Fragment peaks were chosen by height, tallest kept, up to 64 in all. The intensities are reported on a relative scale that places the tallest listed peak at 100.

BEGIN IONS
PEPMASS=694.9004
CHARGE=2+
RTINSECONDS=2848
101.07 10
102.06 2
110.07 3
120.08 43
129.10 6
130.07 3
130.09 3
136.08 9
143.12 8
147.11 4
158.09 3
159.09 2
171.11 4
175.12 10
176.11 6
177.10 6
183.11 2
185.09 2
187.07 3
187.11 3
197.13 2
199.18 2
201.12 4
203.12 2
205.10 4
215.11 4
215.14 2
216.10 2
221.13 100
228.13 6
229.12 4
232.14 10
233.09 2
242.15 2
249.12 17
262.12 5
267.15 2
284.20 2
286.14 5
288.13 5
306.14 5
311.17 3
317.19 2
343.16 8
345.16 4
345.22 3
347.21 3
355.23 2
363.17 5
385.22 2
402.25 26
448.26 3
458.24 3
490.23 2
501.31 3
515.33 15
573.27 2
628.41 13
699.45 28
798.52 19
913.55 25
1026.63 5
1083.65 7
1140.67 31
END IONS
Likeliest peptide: TFGGLDVALIGIGR (confidence 40%) / TFGGLDVALLGIGR (confidence 40%) / TFGGLDVAILGIGR (confidence 15%)
I/L variants: identical fragment masses.
Measured neutral mass: 1387.786 Da
Peak identities (top candidate):
- a2+, 221.13
- Imm-F, 120.08
- y12+, 1140.67
- y7+, 699.45
- y4+, 402.25
- y9+, 913.55
- y8+, 798.52
- b2+, 249.12
- y5+, 515.33
- y6+, 628.41
- y1+, 175.12
- y2+, 232.14
- int. GL-CO, 143.12
- int. GGLD, 343.16
- y11+, 1083.65
- int. GGL, 228.13
- int. FG-CO, 177.10
- int. FGG, 262.12
- b3-H2O+, 288.13
- b4+, 363.17
- y10+, 1026.63
- b3+, 306.14
- int. GLD, 286.14
- int. GL, 171.11
- int. LD-CO, 201.12
- b4-H2O+, 345.16
- int. FG, 205.10
- int. LD, 229.12
- y2-NH3+, 215.11
- y3+, 345.22
- y1-NH3+, 158.09
- b5-H2O+, 458.24
- y4-NH3+, 385.22
- b6-H2O+, 573.27
- int. ALIG, 355.23
- int. VAL, 284.20

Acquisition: Protein cleavage by trypsin. Recorded with HCD fragmentation (instrument: Q Exactive).